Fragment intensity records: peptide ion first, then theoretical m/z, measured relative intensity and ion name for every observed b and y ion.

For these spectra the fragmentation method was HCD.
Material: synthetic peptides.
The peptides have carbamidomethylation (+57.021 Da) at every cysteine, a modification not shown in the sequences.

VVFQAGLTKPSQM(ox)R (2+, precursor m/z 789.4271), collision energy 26
pk 690.3586 100 [y12^2]
pk 634.2977 72 [y5]
pk 1033.5459 48 [y9]
pk 863.4404 34 [y7]
pk 1104.5830 34 [y10]
pk 616.8244 24 [y11^2]
pk 762.3927 24 [y6]
pk 199.1441 17 [b2]
pk 545.3082 17 [b5]
pk 715.4138 17 [b7]
pk 552.7952 14 [y10^2]
pk 175.1190 10 [y1]
pk 346.2125 10 [b3]
pk 474.2711 10 [b4]
pk 517.2766 10 [y9^2]
pk 602.3297 10 [b6]
pk 739.8928 10 [y13^2]
pk 816.4614 10 [b8]
pk 976.5244 7 [y8]
pk 944.5564 3 [b9]
pk 1232.6416 3 [y11]

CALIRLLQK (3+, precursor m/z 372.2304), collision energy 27
pk 442.3080 100 [y7^2]
pk 477.8266 74 [y8^2]
pk 385.7660 63 [y6^2]
pk 147.1128 26 [y1]
pk 329.2239 19 [y5^2]
pk 232.0750 17 [b2]
pk 345.1591 8 [b3]
pk 307.6758 7 [b5^2]
pk 364.2178 6 [b6^2]
pk 657.4406 6 [y5]
pk 727.4283 6 [b6]
pk 770.5247 6 [y6]
pk 275.1714 5 [y2]
pk 840.5124 5 [b7]
pk 388.2554 4 [y3]
pk 501.3395 4 [y4]
pk 484.7891 3 [b8^2]
pk 614.3443 3 [b5]
pk 420.7598 1 [b7^2]

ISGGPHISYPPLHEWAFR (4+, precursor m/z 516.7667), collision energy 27
pk 650.9918 100 [y17^3]
pk 621.9811 32 [y16^3]
pk 576.8011 13 [y9^2]
pk 423.2063 7 [y6^2]
pk 201.1234 5 [b2]
pk 579.3038 5 [y4]
pk 708.3464 5 [y5]
pk 701.8488 4 [y11^2]
pk 549.2780 3 [b6]
pk 583.9669 2 [y14^3]
pk 602.9740 2 [y15^3]
pk 758.3908 2 [y12^2]
pk 1055.5421 2 [y8]
pk 528.2747 1 [y8^2]
pk 658.3328 1 [y10^2]
pk 1106.5629 1 [b11]

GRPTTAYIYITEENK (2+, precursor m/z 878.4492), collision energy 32
pk 860.4625 100 [b8]
pk 1023.5258 73 [b9]
pk 261.1557 55 [y2]
pk 1136.6099 55 [b10]
pk 620.2886 45 [y5]
pk 147.1128 36 [y1]
pk 896.4360 27 [y7]
pk 390.1983 18 [y3]
pk 512.2665 18 [b9^2]
pk 747.3784 18 [b7]
pk 1366.7002 18 [b12]
pk 1495.7427 18 [b13]
pk 214.1299 9 [b2]
pk 430.7349 9 [b8^2]
pk 519.2409 9 [y4]
pk 733.3727 9 [y6]
pk 1237.6576 9 [b11]